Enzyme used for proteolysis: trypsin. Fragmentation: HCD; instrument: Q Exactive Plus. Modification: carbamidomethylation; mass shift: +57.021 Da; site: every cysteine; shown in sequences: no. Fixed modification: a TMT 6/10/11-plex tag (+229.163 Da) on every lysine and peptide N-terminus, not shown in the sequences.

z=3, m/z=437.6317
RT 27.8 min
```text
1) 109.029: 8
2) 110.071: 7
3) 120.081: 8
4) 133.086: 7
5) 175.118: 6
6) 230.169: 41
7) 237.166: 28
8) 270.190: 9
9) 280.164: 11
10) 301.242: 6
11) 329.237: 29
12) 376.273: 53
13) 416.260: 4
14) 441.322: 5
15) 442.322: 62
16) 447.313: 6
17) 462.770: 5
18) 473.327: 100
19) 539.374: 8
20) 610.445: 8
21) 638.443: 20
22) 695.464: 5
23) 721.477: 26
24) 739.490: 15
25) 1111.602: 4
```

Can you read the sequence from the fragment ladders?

The precursor has m/z 437.6317 and charge 3+, which gives a neutral mass of 1309.873 Da.

b ladder as read from the N-terminus, with a proton (1.007) as the base:
b1 329.237: +328.230 = V with the terminal +229.16
b2 442.322: +113.085 = L/I
b3 539.374: +97.052 = P
b4 638.443: +99.069 = V
b5 739.490: +101.047 = T
Between the last b ion and the whole peptide (MH+ - H2O): 553.38 = a stretch of undetermined residues

Sequence with mass gaps: VLPVT(553.38 Da). L = Leu or Ile.

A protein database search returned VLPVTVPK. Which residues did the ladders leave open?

VPK(tmt) accounts for the 553.38 gap (calc. 553.379).
Calculated mass 1309.874 Da; observed 1309.873 Da.

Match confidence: 99%
Peaks accounted for: 230.169 -> tag ion | 237.166 -> y2^2 | 301.242 -> a1 | 329.237 -> b1 | 376.273 -> y1 | 442.322 -> b2 | 473.327 -> y2 | 539.374 -> b3 | 610.445 -> a4 | 638.443 -> b4 | 721.477 -> b5-18 | 739.490 -> b5